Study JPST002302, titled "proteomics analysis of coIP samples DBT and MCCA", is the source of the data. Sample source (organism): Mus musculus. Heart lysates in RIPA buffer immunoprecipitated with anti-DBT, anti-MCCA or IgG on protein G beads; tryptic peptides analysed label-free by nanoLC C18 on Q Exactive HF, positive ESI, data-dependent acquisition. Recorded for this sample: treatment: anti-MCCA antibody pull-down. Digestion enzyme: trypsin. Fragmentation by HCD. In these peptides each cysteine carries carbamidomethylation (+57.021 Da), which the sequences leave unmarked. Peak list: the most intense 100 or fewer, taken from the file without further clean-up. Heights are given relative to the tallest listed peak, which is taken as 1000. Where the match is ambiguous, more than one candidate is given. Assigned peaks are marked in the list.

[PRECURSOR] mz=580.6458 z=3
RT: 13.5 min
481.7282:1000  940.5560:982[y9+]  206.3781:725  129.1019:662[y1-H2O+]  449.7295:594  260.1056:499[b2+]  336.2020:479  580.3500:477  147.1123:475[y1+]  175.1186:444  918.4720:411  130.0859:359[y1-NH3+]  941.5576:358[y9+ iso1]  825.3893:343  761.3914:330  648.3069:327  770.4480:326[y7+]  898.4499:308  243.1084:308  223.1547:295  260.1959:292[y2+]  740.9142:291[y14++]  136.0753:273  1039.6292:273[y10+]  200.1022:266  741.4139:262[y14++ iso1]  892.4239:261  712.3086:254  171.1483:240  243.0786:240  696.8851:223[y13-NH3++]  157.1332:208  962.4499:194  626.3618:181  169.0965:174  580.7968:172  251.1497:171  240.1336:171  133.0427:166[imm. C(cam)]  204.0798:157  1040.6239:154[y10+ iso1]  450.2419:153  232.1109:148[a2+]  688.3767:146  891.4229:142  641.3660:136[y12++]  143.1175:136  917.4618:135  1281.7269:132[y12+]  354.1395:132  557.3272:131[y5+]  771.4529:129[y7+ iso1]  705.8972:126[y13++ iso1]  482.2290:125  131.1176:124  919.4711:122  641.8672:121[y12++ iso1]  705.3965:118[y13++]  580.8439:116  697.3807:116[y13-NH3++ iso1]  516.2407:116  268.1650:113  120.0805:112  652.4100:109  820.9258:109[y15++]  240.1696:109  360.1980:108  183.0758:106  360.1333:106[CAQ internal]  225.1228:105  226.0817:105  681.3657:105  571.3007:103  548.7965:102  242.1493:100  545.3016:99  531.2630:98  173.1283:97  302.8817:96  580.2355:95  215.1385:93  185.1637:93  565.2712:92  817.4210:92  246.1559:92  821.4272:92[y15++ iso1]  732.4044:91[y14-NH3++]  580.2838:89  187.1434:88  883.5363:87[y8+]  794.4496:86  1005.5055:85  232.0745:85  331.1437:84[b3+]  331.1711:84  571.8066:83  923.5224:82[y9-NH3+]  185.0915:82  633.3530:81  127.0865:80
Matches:
1. VCAQNQVGIGRPAELK: 99%
Mods: only the fixed ones; Precursor mass error: +0.4 ppm; Cleavages seen: 11 of 15; From protein: Titin (Ttn, A2ASS6); Taxon: Mus musculus; Order not fixed by the main ion series: N5-Q6, G10-R11, P12-E14